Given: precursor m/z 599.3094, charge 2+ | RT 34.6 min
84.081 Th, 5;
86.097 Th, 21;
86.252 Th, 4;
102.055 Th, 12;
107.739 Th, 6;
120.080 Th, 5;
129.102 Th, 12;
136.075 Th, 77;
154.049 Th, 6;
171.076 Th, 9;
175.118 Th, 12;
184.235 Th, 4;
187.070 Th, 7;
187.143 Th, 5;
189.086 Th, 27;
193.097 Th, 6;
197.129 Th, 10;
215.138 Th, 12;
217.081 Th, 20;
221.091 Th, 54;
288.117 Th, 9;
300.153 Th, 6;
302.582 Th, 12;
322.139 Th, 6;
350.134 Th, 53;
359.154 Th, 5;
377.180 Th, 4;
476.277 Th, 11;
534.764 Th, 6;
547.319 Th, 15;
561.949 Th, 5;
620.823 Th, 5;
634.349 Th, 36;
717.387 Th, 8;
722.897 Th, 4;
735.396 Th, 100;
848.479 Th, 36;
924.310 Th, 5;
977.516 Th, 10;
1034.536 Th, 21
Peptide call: YGEITSATLSR - near certain, 99%
Formula: C51H84N14O19
Bond coverage: 8 of 10
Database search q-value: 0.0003
Taxon: Aspergillus brasiliensis
Observed mass: 1196.604 Da
Fragment matches: y7 = 735.396, Y immonium = 136.075, b2 = 221.091, b3 = 350.134, y6 = 634.349, y8 = 848.479, int TS = 189.086, L/I immonium = 86.097, y10 = 1034.536, y5 = 547.319, E immonium = 102.055, int IT = 215.138, y1 = 175.118, y4 = 476.277, int IT-H2O = 197.129, y9 = 977.516, int TS-H2O = 171.076, y7-H2O = 717.387, int GE = 187.070, a3 = 322.139, int GEI = 300.153, a2 = 193.097, int IT-CO = 187.143

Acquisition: The specimen is from Aspergillus brasiliensis CBS 101740. Experimental condition: strain: CBS 101740; material: conidia; treatment: untreated control; dose: 0 J/cm2. Proteins were cut into peptides with trypsin. Instrument = Q Exactive HF.